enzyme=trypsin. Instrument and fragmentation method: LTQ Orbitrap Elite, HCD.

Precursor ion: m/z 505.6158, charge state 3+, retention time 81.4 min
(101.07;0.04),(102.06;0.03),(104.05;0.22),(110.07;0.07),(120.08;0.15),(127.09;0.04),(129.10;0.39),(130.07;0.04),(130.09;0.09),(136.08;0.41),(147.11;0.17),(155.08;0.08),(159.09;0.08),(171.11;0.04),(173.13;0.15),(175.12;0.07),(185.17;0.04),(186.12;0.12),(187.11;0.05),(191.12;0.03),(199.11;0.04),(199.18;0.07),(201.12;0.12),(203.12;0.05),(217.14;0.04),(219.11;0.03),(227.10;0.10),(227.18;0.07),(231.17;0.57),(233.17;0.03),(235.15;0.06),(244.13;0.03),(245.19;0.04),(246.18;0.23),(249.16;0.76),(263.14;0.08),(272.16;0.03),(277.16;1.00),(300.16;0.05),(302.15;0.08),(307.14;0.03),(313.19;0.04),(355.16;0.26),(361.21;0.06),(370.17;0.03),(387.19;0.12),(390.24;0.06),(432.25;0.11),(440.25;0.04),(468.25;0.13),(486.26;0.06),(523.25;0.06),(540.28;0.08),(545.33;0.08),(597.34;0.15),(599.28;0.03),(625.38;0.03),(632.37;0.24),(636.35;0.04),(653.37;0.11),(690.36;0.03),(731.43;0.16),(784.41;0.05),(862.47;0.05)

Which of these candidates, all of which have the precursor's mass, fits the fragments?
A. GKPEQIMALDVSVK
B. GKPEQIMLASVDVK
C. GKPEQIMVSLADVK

GKPEQIMVSLADVK, labeled C. Matched b and y ions per candidate: 8 for A, 9 for B and 12 for C.

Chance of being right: 99%
Peak identities:
147.11 → y1
246.18 → y2
361.21 → y3
432.25 → y4
545.33 → y5
632.37 → y6
731.43 → y7
862.47 → y8
186.12 → b2
540.28 → b5
653.37 → b6
784.41 → b7
129.10 → y1-18
130.09 → y1-17
523.25 → b5-17
625.38 → a6
272.16 → int SLA
355.16 → int PEQ
387.19 → int SLAD
468.25 → int PEQI
101.07 → imm(Q)
102.06 → imm(E)
104.05 → imm(M)